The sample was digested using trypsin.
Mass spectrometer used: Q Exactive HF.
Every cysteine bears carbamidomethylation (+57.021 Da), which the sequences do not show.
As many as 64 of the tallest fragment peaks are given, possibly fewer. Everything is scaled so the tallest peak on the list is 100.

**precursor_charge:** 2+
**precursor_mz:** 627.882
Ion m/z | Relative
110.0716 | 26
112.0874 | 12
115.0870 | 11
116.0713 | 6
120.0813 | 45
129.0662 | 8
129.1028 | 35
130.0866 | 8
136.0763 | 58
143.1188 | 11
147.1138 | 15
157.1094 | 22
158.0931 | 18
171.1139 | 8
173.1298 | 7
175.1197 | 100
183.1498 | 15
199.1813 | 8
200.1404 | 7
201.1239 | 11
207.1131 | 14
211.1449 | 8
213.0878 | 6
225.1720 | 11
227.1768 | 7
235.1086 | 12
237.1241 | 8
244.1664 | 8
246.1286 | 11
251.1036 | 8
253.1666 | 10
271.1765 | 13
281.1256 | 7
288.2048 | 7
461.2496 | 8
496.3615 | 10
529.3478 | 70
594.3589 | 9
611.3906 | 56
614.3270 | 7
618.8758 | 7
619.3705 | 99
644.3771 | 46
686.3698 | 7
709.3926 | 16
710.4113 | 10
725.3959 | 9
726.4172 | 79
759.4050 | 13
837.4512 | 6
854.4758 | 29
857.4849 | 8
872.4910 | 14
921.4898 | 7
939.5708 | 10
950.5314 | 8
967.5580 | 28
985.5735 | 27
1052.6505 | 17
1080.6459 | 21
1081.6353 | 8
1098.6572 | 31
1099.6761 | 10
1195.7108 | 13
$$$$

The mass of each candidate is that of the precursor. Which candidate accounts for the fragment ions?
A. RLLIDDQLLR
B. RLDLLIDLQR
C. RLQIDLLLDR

Result: A, RLLIDDQLLR.

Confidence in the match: confident, 99%
Peak annotations:
112.09  R-17 immonium
157.11  y1-18
158.09  y1-17
175.12  y1
199.18  internal LL-28
227.18  internal LL
253.17  b2-17
271.18  y2-17
288.20  y2
496.36  b4
529.35  y4
594.36  b5-17
611.39  b5
618.88  precursor-18^2
619.37  precursor-17^2
644.38  y5
709.39  b6-17
726.42  b6
759.41  y6
837.45  b7-17
854.48  b7
872.49  y7
939.57  a8
950.53  b8-17
967.56  b8
985.57  y8
1052.65  a9
1080.65  b9
1081.64  y9-17
1098.66  y9